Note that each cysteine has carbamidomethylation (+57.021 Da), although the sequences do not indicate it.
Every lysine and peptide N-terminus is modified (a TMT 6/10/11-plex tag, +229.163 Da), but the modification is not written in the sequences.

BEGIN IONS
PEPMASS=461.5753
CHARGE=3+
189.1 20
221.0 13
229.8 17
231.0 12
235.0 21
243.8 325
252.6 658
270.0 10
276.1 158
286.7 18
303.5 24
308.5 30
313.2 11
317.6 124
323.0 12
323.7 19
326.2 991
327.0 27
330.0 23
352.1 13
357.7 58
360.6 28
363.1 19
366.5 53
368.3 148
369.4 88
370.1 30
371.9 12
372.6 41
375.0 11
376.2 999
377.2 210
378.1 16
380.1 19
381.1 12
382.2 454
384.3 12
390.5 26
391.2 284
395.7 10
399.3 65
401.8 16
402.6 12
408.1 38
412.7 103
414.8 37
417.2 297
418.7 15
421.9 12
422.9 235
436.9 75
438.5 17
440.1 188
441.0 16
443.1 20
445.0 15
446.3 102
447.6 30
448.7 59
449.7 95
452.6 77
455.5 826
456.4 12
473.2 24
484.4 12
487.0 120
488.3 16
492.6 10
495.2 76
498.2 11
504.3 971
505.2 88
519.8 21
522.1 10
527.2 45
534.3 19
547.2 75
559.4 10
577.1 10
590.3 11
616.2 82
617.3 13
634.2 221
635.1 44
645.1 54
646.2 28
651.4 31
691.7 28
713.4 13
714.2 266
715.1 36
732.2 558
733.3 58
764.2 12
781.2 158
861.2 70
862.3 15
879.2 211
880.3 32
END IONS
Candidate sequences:
1. TS(ph)FSFQK (moderate, 75%)
2. T(ph)SFSFQK (very weak, 25%)
Interpreted peaks for the first candidate:
252.6: y2²⁺
317.6: b4-H3PO4²⁺
326.2: y3²⁺
376.2: y1
377.2: y1 13C
391.2: b5-H3PO4²⁺
440.1: b5²⁺
504.3: y2
505.2: y2 13C
547.2: b3-H3PO4
634.2: b4-H3PO4 or y3-NH3
645.1: b3
646.2: b3 13C
651.4: y3
714.2: b4-H2O
715.1: b4-H2O 13C
732.2: b4
733.3: b4 13C
781.2: b5-H3PO4
879.2: b5
880.3: b5 13C

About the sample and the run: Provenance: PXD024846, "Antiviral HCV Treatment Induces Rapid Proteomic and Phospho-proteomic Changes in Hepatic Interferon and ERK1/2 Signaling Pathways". In terms of species, the sample is from Homo sapiens. The study asks how the liver proteome and phosphoproteome change when chronic hepatitis C is treated with direct-acting antivirals. Paired liver biopsies from 8 patients, taken before and immediately after treatment, were TMT-labelled and analysed for global proteins and phosphopeptides. Conditions of this sample: material: liver biopsy; clinical group: chronic hepatitis C virus infection; treatment: before and after direct-acting antiviral therapy mixed in TMT plex. MS instrument: Orbitrap Fusion. Expect fragment mass errors of up to 0.5 m/z.